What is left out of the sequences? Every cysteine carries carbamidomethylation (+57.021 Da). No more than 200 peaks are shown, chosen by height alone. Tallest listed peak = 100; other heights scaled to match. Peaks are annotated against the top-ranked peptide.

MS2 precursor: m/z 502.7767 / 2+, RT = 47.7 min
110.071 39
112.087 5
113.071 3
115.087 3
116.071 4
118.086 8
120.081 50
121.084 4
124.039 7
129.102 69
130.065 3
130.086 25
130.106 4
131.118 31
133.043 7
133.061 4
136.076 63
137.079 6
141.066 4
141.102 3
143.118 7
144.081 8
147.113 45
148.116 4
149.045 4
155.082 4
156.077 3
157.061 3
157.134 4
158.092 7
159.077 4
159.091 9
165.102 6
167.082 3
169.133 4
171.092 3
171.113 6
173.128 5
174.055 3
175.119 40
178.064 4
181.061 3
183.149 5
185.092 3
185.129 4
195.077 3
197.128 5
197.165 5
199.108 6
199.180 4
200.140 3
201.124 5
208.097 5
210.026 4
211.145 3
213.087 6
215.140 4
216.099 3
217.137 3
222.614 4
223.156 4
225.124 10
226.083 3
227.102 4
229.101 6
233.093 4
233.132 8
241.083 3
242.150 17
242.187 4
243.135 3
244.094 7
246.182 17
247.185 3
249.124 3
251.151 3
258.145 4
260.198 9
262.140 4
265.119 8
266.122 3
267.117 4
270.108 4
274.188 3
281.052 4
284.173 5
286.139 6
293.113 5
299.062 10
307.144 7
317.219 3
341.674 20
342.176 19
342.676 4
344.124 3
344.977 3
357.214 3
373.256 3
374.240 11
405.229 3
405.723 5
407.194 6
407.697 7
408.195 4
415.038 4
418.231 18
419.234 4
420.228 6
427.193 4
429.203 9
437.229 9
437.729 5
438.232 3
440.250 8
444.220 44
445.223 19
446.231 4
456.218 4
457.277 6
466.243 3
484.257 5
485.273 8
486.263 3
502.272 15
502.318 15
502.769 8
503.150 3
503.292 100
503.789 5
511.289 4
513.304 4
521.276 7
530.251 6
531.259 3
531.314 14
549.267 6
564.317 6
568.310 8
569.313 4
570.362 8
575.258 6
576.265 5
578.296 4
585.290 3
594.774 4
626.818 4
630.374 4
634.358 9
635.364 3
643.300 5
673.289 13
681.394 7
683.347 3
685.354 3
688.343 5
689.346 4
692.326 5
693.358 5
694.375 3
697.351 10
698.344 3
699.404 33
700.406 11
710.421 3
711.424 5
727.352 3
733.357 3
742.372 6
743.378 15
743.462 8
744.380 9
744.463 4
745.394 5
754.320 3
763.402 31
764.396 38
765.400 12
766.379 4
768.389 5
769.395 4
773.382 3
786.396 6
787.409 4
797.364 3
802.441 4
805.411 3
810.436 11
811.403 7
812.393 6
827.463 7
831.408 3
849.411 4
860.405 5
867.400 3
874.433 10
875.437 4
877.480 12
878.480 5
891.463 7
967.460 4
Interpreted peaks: 147.113 y1, 260.198 y2, 317.219 y3, 374.240 y4, 521.276 y5, 634.358 y6, 763.402 y7, 891.463 y8, 242.150 b2, 129.102 y1-H2O, 130.086 y1-NH3, 242.187 y2-H2O, 357.214 y4-NH3, 457.277 y5-CH4SO, 570.362 y6-CH4SO, 699.404 y7-CH4SO, 745.394 y7-H2O, 827.463 y8-CH4SO, 874.433 y8-NH3, 437.229 y8-H2O++, 225.124 b2-NH3, 727.352 b7-H2O, 130.106 y1-H2O M+1, 148.116 y1 M+1, 437.729 y8-H2O++ M+1, 438.232 y8-H2O++ M+2, 635.364 y6 M+1, 700.406 y7-CH4SO M+1, 875.437 y8-NH3 M+1
Candidates, best first:
  LQELM[Oxidation]GGIK	confident, 99%
Modified residues: oxidation on M5
Precursor mass error: +1.6 ppm
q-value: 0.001
Organism: Dehalobacter restrictus
Stretches of unproven order: none

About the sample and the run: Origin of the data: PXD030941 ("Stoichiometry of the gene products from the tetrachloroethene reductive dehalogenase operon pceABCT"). The sample under study is from Dehalobacter restrictus. Protein digestion was performed with trypsin. Recorded with HCD fragmentation (instrument: Orbitrap Exploris 480).